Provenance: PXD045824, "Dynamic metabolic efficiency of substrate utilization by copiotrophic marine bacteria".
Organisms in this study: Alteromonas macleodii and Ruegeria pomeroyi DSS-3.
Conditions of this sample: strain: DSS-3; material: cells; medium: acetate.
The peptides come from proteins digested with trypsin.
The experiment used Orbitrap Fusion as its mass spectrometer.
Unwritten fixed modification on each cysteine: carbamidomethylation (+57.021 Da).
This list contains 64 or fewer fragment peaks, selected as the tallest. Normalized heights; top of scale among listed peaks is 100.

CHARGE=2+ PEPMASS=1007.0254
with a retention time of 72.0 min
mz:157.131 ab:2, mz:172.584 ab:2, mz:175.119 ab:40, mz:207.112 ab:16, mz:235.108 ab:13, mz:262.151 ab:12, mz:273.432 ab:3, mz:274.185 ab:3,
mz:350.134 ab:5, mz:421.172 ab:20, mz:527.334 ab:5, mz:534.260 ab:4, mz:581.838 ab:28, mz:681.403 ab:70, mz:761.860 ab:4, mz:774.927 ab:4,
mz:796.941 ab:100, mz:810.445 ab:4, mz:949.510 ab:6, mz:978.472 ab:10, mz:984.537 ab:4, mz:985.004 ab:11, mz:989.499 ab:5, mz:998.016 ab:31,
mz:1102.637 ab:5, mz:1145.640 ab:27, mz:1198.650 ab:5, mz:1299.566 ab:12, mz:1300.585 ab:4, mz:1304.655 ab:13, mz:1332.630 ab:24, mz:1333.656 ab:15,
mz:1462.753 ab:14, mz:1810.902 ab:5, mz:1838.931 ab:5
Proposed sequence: AYADISTEPVREPGPGVVR (very strong)
Modified residues: none
Chemical formula: C88H141N25O29
Monoisotopic mass: 2012.0327 Da
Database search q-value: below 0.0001
Taxon: Ruegeria pomeroyi
Neutral mass: 2012.036 Da
Interpreted peaks: y1 (175.119) | a2 (207.112) | b2 (235.108) | y2 (274.185) | internal YAD (350.134) | b4 (421.172) | y5 (527.334) | b5 (534.260) | y11²⁺ (581.838) | y7 (681.403) | y15²⁺ (796.941) | y8 (810.445) | prec-H2O²⁺ (998.016) | y11-NH3 (1145.640) | a12 (1304.655) | b12 (1332.630) | y14-NH3 (1462.753) | b18 (1838.931)